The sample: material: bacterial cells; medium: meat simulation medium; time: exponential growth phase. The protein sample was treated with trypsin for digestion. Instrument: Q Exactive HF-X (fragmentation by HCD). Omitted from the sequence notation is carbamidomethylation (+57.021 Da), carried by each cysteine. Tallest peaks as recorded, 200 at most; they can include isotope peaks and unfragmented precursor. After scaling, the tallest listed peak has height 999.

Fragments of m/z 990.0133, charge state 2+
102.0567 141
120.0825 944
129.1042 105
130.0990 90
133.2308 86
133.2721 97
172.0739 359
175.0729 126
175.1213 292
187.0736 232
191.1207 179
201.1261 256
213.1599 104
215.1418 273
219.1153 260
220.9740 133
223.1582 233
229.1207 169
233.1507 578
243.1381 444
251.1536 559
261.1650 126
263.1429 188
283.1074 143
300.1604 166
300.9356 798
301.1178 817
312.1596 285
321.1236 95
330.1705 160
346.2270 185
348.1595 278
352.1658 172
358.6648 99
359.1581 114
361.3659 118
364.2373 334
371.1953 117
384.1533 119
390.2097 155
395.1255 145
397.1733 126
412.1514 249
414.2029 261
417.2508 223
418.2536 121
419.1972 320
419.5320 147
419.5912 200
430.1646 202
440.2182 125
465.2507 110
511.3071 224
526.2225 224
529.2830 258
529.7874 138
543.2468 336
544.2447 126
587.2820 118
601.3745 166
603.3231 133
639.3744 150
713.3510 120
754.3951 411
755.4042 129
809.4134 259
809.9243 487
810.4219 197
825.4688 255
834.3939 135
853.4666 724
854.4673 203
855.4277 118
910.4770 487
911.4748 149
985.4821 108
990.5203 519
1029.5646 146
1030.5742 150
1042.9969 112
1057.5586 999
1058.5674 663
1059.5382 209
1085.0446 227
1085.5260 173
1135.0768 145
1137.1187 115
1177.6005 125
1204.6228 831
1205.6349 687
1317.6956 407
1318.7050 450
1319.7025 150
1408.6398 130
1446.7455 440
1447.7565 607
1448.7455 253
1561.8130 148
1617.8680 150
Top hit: HLIFQDVGFFLENGEIT
Estimated confidence: 0.99
Other possibilities: none
PTMs: none | Chemical formula: C93H135N21O27 | Calculated mass: 1977.9836 Da | Intensity explained: 55% | Bonds covered: 13 of 16 | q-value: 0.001 | Source protein: Crp/Fnr family transcriptional regulator (RAK27_03300, A0AAW9JQV1) | Position in protein: 220-236 | Measured neutral mass: 1978.012 Da
Peak identities:
1057.5586  b9
120.0825  imm F
1204.6228  b10
301.1178  int. ENG
853.4666  b7
1205.6349  b10 13C
1058.5674  b9 13C
1447.7565  b12 13C
233.1507  y2
251.1536  b2
910.4770  b8
1318.7050  b11 13C
1446.7455  b12
754.3951  b6
1317.6956  b11
364.2373  b3
419.1972  int. DVGF
215.1418  y2-H2O
414.2029  int. LENG
809.4134  b14(2+)
529.2830  b9(2+)
825.4688  a7
223.1582  a2
511.3071  b4
854.4673  b7 13C
346.2270  b3-H2O
352.1658  int. GFF
300.1604  int. GEI
1030.5742  a9 13C
639.3744  b5
1319.7025  b11 13C2
911.4748  b8 13C
1029.5646  a9
283.1074  int. ENG-H2O
102.0567  y1-H2O
529.7874  b9(2+) 13C
755.4042  b6 13C
465.2507  int. GFFL